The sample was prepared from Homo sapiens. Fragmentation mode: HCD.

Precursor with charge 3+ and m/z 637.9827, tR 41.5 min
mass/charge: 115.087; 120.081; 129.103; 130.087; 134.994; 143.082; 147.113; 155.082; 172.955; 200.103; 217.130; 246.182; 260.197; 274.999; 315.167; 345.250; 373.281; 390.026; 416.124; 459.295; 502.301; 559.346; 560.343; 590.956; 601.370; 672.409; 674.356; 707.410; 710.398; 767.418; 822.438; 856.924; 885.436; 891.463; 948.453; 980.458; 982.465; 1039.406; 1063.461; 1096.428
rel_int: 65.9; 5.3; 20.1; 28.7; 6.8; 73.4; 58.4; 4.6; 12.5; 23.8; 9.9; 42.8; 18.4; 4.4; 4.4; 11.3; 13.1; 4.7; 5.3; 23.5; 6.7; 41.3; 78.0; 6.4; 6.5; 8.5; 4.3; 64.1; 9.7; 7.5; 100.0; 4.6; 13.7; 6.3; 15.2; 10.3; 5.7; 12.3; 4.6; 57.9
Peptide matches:
* [+43.0058]-M[+15.9949]GEILKAAGC[+57.0215]DFTNVVK	almost certain, 99%
Modifications: carbamylation on the N-terminus, oxidation on M1 and carbamidomethylation on C10; Chemical formula: C81H134N22O27S2; Precursor error: +1.7 ppm; Share of listed intensity explained: 67%; Bonds covered: 8 of 16; Protein's organism: Homo sapiens
Peaks accounted for: 822.438 is y7; 560.343 is y5; 143.082 is internal-AA; 115.087 is internal-AA-CO; 707.410 is y6; 147.113 is y1; 246.182 is y2; 130.087 is y1-NH3; 200.103 is internal-AAG; 459.295 is y4; 129.103 is y1-H2O; 345.250 is y3; 982.465 is y8; 120.081 is imm F; 315.167 is internal-TNV